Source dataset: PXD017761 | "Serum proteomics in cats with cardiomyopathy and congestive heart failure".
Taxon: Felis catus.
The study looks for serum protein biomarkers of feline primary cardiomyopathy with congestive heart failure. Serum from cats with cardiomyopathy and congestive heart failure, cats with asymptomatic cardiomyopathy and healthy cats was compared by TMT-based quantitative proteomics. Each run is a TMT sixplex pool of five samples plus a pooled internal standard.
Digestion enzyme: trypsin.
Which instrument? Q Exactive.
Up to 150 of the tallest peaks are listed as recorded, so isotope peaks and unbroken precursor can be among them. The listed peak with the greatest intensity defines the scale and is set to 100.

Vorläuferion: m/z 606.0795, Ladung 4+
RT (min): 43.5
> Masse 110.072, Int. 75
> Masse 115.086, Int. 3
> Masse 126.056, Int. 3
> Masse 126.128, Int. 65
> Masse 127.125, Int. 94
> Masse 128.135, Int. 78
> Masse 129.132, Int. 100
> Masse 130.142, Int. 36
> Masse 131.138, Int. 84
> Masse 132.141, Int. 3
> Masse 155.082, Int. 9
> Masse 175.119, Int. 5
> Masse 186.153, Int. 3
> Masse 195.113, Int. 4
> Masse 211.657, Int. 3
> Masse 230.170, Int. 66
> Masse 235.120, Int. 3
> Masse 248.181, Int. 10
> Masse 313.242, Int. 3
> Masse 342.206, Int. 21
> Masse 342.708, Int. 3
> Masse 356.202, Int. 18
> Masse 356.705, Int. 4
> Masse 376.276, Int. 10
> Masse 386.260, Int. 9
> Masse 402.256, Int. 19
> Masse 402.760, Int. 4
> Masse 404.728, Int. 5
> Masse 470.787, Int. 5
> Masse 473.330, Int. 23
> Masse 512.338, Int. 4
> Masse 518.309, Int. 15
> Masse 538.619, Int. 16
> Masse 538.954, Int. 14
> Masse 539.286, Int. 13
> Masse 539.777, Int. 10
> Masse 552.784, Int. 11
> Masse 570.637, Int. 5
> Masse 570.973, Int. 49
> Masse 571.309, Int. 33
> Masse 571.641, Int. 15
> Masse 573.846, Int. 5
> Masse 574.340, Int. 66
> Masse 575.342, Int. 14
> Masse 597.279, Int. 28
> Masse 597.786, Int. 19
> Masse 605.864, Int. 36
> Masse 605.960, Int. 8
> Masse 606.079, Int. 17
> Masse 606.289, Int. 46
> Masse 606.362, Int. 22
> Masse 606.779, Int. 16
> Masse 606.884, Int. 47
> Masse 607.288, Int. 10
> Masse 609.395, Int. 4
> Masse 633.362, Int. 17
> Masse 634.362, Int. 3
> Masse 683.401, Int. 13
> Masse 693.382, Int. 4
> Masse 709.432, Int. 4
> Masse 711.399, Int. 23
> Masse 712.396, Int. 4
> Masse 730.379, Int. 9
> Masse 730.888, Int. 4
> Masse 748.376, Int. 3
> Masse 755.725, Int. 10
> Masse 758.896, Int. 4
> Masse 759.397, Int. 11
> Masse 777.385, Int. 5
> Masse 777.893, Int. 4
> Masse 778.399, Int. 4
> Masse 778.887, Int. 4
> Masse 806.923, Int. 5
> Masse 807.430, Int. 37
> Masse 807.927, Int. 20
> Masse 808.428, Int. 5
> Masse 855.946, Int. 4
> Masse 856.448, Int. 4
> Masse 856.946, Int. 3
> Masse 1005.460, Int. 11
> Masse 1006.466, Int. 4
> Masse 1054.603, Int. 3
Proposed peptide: K[+229.1629]TDHPPGPK[+229.1629]PC[+57.0215]DC[+57.0215]PK[+229.1629], 90%; alternatively [+229.1629]-KTDHPPGPK[+229.1629]PC[+57.0215]DC[+57.0215]PK[+229.1629], 5%
Matched intensity: 72%; Cleavages seen: 10 of 14
Explained peaks (first sequence): 376.28 y1, 473.33 y2, 633.36 y3, 748.38 y4, 1005.46 y6, 730.38 y8(2+), 758.90 y9(2+), 807.43 y10(2+), 538.62 y10(3+), 855.95 y11(2+), 570.97 y11(3+), 574.34 b3, 711.40 b4, 356.20 b4(2+), 404.73 b5(2+), 693.38 b4-H2O, 683.40 a4, 606.08 prec(4+), 155.08 int PG, 195.11 int PP, 235.12 int HP, 512.34 int GPK[+229.1629], 609.40 int PGPK[+229.1629], 712.40 int PK[+229.1629]PC[+57.0215], 110.07 Imm-H, 230.17 intact tag, 126.13 reporter ion, 127.13 reporter ion, 128.14 reporter ion, 129.13 reporter ion, 130.14 reporter ion, 131.14 reporter ion, 132.14 reporter ion isotope, 356.71 b4(2+) isotope, 538.95 y10(3+) isotope, 539.29 y10(3+) 2nd isotope, 571.31 y11(3+) isotope, 571.64 y11(3+) 2nd isotope, 575.34 b3 isotope, 634.36 y3 isotope, 807.93 y10(2+) isotope, 808.43 y10(2+) 2nd isotope, 856.45 y11(2+) isotope, 856.95 y11(2+) 2nd isotope, 1006.47 y6 isotope